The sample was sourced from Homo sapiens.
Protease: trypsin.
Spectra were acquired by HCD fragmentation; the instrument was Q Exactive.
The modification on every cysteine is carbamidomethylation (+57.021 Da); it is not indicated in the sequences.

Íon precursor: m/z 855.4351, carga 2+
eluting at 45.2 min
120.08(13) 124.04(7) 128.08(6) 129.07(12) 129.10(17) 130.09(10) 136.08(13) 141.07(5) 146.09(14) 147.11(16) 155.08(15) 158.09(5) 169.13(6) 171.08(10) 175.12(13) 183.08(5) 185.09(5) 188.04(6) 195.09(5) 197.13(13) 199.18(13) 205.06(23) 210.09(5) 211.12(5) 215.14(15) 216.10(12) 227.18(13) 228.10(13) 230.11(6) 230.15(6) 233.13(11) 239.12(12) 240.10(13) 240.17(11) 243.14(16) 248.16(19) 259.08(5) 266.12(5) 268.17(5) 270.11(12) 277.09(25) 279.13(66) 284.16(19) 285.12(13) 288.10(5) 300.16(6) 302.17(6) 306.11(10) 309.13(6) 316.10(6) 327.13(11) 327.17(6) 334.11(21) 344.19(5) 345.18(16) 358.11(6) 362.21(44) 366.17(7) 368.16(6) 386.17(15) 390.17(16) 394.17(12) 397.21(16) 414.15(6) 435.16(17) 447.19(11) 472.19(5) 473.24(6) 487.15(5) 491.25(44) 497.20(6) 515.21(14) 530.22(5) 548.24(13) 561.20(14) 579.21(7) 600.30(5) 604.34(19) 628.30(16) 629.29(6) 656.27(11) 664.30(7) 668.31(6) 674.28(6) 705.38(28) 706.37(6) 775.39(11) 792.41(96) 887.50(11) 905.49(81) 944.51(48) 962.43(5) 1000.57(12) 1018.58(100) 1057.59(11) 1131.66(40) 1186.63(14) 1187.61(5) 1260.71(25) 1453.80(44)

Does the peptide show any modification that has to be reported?
Yes, it is modified: oxidation on M5.

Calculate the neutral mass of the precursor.
1708.856 Da, the result of (m/z minus 1.00728) times 2.

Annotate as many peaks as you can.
{"147.11": "y1 +K", "248.16": "y2 +T", "362.21": "y3 +N", "491.25": "y4 +E", "604.34": "y5 +L", "705.38": "y6 +T", "792.41": "y7 +S", "905.49": "y8 +L", "1018.58": "y9 +L", "1131.66": "y10 +I", "1260.71": "y11 +E", "579.21": "b6", "129.10": "y1-18", "130.09": "y1-17", "230.15": "y2-18", "344.19": "y3-18", "345.18": "y3-17", "473.24": "y4-18", "775.39": "y7-17", "887.50": "y8-18", "1000.57": "y9-18", "228.10": "b3-18", "285.12": "b4-18", "386.17": "b5-64", "515.21": "b6-64", "561.20": "b6-18", "628.30": "b7-64", "674.28": "b7-18", "197.13": "int TL-18", "199.18": "int IL-28", "205.06": "int GM[Oxidation]", "215.14": "int TL", "216.10": "int NT", "227.18": "int IL", "243.14": "int EI", "259.08": "int M[Oxidation]E-18", "277.09": "int M[Oxidation]E", "284.16": "int LST-18", "288.10": "int TGM[Oxidation]-18", "302.17": "int LST", "306.11": "int TGM[Oxidation]", "316.10": "int GM[Oxidation]E-18", "334.11": "int GM[Oxidation]E", "390.17": "int M[Oxidation]EI", "435.16": "int TGM[Oxidation]E", "447.19": "int GM[Oxidation]EI"}

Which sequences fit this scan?
GSTGM[Oxidation]EILLSTLENTK
Estimated confidence: 99%

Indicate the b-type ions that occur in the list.
b6.

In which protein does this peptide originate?
Cytosolic carboxypeptidase 1 (AGTPBP1, Q9UPW5), residues 63 to 78.

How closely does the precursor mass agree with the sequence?
Taking 855.4349 as the calculated m/z, the error equals +0.2 ppm.

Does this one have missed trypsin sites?
No, none.